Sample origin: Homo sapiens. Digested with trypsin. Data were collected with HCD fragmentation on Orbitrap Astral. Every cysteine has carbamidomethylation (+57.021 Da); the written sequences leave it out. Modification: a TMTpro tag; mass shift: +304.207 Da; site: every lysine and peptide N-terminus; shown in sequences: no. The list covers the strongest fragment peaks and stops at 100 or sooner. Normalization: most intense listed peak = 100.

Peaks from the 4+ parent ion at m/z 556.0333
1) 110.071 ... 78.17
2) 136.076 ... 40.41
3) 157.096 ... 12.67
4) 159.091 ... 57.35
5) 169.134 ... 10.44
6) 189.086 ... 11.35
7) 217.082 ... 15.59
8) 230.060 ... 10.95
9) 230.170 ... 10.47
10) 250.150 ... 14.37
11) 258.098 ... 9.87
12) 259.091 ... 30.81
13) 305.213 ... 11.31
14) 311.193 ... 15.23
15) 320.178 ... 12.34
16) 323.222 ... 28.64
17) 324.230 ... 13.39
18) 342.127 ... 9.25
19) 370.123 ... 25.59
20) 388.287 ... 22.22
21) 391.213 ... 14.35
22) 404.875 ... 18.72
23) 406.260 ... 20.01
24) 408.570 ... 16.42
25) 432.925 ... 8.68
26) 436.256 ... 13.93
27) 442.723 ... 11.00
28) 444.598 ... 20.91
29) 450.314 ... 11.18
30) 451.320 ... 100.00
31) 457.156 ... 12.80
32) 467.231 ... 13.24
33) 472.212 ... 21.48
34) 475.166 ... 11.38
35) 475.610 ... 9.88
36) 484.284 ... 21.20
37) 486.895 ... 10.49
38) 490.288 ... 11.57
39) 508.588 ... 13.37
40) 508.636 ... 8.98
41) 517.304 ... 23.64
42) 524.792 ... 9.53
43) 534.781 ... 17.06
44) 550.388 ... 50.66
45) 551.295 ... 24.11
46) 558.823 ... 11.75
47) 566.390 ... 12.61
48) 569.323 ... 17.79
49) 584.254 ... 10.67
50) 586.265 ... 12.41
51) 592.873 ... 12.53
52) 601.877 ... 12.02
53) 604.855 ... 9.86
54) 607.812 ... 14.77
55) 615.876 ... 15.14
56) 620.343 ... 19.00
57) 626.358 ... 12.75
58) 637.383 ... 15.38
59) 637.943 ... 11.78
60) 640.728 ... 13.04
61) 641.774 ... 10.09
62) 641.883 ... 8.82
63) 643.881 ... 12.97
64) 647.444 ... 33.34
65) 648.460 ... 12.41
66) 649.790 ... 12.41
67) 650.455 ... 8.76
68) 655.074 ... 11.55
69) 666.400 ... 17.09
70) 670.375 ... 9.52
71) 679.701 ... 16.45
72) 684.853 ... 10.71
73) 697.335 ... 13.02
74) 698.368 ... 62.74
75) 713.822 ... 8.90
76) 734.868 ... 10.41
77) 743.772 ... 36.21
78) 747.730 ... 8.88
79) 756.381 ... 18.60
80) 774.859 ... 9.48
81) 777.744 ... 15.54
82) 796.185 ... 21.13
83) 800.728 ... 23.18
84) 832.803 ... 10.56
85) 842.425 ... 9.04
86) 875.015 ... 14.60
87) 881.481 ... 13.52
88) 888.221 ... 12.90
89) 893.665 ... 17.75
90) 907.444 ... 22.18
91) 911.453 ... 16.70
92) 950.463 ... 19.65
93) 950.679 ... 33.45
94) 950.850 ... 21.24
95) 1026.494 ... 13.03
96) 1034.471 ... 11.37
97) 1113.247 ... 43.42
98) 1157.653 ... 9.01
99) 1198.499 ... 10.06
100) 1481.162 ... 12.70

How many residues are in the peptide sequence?
It contains 13 residues.

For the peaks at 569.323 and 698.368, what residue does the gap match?
Gap: 129.045 | Match: glutamate (E) | Residue mass: 129.043

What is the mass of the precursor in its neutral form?
The calculation (m/z − 1.00728) × 4 returns 2220.104 Da.

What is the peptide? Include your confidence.
* TYEWSSEEEEPVK (secure)

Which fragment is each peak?
Imm-Y 136.076
Imm-W 159.091
intact tag 305.213
y3 2+ 324.230
b1 406.260
y1 451.320
internal-SEEE 475.166
y2 550.388
b2 569.323
y3 647.444
a3 670.375
b3 698.368

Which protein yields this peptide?
Atlastin-1 (ATL1, Q8WXF7), residues 18 to 30.

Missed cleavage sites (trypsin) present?
No, none.